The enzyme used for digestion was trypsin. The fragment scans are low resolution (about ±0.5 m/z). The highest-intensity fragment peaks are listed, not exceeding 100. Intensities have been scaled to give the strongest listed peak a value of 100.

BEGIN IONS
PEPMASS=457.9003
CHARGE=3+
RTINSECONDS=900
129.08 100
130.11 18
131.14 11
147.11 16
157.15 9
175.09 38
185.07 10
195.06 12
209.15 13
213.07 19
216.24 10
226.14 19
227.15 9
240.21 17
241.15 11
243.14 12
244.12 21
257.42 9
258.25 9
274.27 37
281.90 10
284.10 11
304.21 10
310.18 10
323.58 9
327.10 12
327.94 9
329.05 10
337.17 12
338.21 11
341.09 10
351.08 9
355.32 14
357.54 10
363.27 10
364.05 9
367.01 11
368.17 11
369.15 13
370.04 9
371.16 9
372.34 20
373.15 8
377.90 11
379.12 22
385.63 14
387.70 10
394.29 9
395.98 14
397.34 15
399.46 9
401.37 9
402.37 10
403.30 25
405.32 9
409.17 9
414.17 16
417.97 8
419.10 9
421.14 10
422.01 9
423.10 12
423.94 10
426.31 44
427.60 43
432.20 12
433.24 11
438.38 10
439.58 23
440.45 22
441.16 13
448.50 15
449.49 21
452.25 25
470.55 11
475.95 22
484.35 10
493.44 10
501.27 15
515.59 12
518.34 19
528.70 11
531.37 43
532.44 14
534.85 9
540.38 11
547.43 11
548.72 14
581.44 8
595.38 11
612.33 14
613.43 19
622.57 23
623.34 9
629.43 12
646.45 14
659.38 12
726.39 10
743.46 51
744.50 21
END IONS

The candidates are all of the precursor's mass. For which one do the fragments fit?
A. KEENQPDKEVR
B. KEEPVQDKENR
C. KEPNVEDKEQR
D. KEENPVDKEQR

Candidate A. Matched b and y fragment ions: 17 for A, 9 for B, 12 for C and 12 for D.

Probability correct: 99%
Peak assignments: y1-H2O (157.15), y1 (175.09), b2-H2O (240.21), b2 (258.25), y2 (274.27), y6++ or y9+++ (372.34), y3 (403.30), y8++ (493.44), b4 (501.27), y4 (531.37), y4 M+1 (532.44), y10++ (622.57), y5 (646.45), b6 (726.39), y6 (743.46), y6 M+1 (744.50)